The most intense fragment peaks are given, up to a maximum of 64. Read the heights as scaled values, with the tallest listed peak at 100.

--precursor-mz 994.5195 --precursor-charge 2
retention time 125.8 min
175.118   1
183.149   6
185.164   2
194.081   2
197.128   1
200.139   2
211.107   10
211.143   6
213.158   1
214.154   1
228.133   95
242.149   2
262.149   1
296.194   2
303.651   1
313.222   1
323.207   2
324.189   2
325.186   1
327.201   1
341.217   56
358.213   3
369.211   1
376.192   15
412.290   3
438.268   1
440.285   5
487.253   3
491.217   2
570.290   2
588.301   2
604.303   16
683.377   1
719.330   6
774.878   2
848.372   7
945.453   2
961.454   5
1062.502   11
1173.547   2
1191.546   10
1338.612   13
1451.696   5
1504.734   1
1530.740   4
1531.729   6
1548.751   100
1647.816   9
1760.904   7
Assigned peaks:
* 175.12 = y1
* 183.15 = internal PL-CO
* 185.16 = internal IV-CO
* 197.13 = internal VP
* 200.14 = a2
* 211.11 = b2-NH3
* 211.14 = internal PL
* 213.16 = internal IV
* 214.15 = internal QI-CO
* 228.13 = b2
* 242.15 = internal QI
* 262.15 = y2
* 313.22 = a3
* 323.21 = b3-H2O
* 324.19 = b3-NH3
* 341.22 = b3
* 358.21 = internal PLF
* 376.19 = y3
* 412.29 = a4
* 438.27 = internal QIVP
* 440.29 = b4
* 487.25 = internal PLFE
* 491.22 = y4
* 588.30 = internal PLFET
* 604.30 = y5
* 719.33 = y6
* 774.88 = y13^2
* 848.37 = y7
* 961.45 = y8
* 1062.50 = y9
* 1191.55 = y10
* 1338.61 = y11
* 1451.70 = y12
* 1530.74 = y13-H2O
* 1531.73 = y13-NH3
* 1548.75 = y13
* 1647.82 = y14
* 1760.90 = y15
ID: VQIVPLFETIEDLDNSR
ID confidence: secure, 99%
Molecular formula: C88H142N22O30; Precursor error: -0.9 ppm; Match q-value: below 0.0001; Order not shown by the fragments: V1-Q2

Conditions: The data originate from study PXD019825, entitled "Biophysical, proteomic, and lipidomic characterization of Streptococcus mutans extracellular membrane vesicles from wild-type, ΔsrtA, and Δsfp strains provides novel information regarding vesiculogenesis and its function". organism=Streptococcus mutans serotype C. Sample details: material: cytoplasmic membrane; medium: Terleckyj defined medium; genotype: wild type. Digestion: trypsin. The instrument used was Q Exactive HF.